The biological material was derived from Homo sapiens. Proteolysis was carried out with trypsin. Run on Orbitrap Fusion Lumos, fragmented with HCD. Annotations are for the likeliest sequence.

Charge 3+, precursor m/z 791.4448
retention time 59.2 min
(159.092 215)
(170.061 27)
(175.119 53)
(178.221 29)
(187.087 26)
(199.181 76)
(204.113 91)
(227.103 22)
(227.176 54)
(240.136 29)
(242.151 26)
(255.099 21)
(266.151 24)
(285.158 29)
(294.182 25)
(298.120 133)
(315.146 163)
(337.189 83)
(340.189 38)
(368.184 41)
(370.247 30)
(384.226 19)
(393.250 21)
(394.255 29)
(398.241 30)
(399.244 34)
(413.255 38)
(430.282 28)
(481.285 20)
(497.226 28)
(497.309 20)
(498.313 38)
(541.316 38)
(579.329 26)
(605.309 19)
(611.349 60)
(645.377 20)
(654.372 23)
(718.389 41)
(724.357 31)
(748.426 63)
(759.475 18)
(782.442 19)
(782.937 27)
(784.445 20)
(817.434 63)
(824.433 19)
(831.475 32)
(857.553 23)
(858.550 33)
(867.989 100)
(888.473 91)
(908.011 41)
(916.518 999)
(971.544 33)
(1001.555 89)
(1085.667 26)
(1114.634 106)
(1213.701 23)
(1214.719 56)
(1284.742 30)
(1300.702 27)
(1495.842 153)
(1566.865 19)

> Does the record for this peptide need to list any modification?
Negative.

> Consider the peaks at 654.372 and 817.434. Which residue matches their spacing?
For a gap of 163.062, the match is tyrosine (Y), with residue mass 163.063.

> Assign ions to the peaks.
175.119	y1
654.372	y5
817.434	y6
888.473	y7
1001.555	y8
1114.634	y9
1284.742	y11
1495.842	y13
748.426	y13 2+
1566.865	y14
867.989	y16 2+
916.518	y17 2+
227.176	b2
413.255	b3
541.316	b4
908.011	y17-NH3 2+
971.544	y18-H2O 2+
718.389	b6-NH3
199.181	a2
240.136	int PAA
242.151	int QI
266.151	int PPA
285.158	int NGI
315.146	int WQ
337.189	int PPAA
398.241	int NGII
159.092	Imm-W

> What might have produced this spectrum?
LIWQPPAAPNGIILAYQITHR (very high)

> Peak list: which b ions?
b2, b3 and b4.